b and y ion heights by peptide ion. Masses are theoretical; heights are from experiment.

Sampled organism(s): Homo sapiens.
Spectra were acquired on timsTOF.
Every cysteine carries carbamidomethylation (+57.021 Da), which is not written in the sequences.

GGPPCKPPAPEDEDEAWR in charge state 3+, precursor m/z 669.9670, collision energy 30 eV
309.156 (301) "b4"
347.671 (708) "b7^2"
361.198 (550) "y2"
396.197 (550) "b8^2"
431.716 (523) "b9^2"
432.235 (396) "y3"
469.186 (428) "b5"
480.242 (507) "b10^2"
561.278 (560) "y4"
573.739 (809) "y9^2"
597.281 (206) "b6"
602.277 (407) "b12^2"
657.784 (656) "y11^2"
676.305 (349) "y5"
694.334 (153) "b7"
706.310 (803) "y12^2"
770.357 (449) "y13^2"
805.348 (270) "y6"
850.373 (407) "y14^2"
862.424 (888) "b9"
898.899 (999) "y15^2"
920.374 (724) "y7"
947.425 (592) "y16^2"
1049.417 (285) "y8"
1146.470 (370) "y9"
1411.612 (185) "y12"

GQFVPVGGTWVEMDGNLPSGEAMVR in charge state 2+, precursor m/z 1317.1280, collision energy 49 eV
333.156 (663) "b3"
405.228 (646) "y3"
432.224 (431) "b4"
476.265 (405) "y4"
628.345 (465) "b6"
685.367 (181) "b7"
959.498 (474) "y9"
1029.515 (362) "b10"
1245.589 (999) "y12"
1376.630 (542) "y13"
1505.672 (465) "y14"

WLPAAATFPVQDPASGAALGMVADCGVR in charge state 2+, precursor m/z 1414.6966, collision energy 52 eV
331.209 (413) "y3"
491.239 (806) "y4"
711.382 (999) "b7"
776.372 (386) "y7"
858.451 (964) "b8"
1276.614 (579) "y13"
1297.658 (558) "b12"
1363.646 (289) "y14"

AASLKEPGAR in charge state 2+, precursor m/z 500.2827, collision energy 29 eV
230.114 (480) "b3"
343.198 (228) "b4"
400.230 (805) "y4"
471.293 (236) "b5"
529.273 (356) "y5"
600.335 (569) "b6"
657.368 (999) "y6"
770.452 (441) "y7"
825.446 (356) "b9"
857.484 (341) "y8"
928.521 (283) "y9"

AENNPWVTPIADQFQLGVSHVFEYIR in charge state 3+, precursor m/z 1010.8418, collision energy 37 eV
429.173 (610) "b4"
526.226 (940) "b5"
712.305 (313) "b6"
727.377 (872) "y5"
811.373 (262) "b7"
912.421 (686) "b8"
1011.526 (999) "y17^2"
1060.052 (550) "y18^2"
1110.576 (847) "y19^2"
1160.110 (669) "y20^2"
1193.595 (508) "b11"
1253.150 (550) "y21^2"
1301.676 (762) "y22^2"

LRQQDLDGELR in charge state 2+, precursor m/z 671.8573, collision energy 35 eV
270.192 (735) "b2"
474.267 (619) "y4"
641.337 (768) "b5"
702.378 (528) "y6"
817.405 (561) "y7"
869.448 (726) "b7"
926.469 (446) "b8"
945.464 (272) "y8"
1055.512 (999) "b9"
1073.522 (743) "y9"